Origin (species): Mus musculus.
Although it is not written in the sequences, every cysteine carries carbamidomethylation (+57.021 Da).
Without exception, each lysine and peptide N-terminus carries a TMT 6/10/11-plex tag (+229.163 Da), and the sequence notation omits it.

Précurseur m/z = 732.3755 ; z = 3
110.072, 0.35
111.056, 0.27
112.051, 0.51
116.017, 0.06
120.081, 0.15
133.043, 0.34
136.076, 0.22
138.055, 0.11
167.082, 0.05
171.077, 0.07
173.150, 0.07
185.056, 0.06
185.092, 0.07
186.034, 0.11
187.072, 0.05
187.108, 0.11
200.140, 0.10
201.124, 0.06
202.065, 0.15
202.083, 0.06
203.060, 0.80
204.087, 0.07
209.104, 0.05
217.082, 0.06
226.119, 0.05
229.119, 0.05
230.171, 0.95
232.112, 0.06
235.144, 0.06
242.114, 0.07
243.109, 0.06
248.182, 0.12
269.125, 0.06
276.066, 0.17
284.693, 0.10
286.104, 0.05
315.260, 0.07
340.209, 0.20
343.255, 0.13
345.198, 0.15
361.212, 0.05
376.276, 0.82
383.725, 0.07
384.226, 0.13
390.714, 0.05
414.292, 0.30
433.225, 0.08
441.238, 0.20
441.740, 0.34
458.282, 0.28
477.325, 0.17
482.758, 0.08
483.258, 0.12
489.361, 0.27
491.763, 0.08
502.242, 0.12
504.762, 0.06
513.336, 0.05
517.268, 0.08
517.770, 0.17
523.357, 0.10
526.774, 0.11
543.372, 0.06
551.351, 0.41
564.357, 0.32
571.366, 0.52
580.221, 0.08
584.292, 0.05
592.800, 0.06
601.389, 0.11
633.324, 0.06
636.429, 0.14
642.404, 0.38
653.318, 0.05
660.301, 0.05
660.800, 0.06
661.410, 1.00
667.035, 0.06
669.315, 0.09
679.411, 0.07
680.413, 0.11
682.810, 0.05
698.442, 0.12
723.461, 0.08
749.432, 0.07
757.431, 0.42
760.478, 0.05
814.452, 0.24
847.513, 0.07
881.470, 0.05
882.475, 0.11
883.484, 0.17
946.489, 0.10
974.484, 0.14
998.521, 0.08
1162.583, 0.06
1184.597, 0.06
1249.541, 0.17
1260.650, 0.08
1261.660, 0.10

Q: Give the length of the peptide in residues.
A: It contains 16 residues.

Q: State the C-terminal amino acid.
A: Residue: lysine (K).

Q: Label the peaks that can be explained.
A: 133.043 (imm C(cam)), 230.171 (intact tag), 345.198 (b1), 376.276 (y1), 458.282 (b2), 477.325 (y2), 543.372 (a3), 564.357 (y3), 571.366 (b3), 642.404 (b4), 661.410 (y4), 757.431 (b5), 760.478 (y5), 814.452 (b6), 847.513 (y6), 946.489 (a7), 974.484 (b7), 1249.541 (b9)

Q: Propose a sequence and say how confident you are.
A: {"DLLAN[Deamidated]GCCDVSVPSTK": 0.99}

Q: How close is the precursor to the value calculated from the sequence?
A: +1.4 ppm, based on a calculated m/z of 732.3745.

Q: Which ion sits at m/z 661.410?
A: The peak at m/z 661.410 belongs to y4, i.e. the last 4 residues (PSTK), charge 1+.

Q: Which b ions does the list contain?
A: b1, b2, b3, b4, b5, b6, b7 and b9.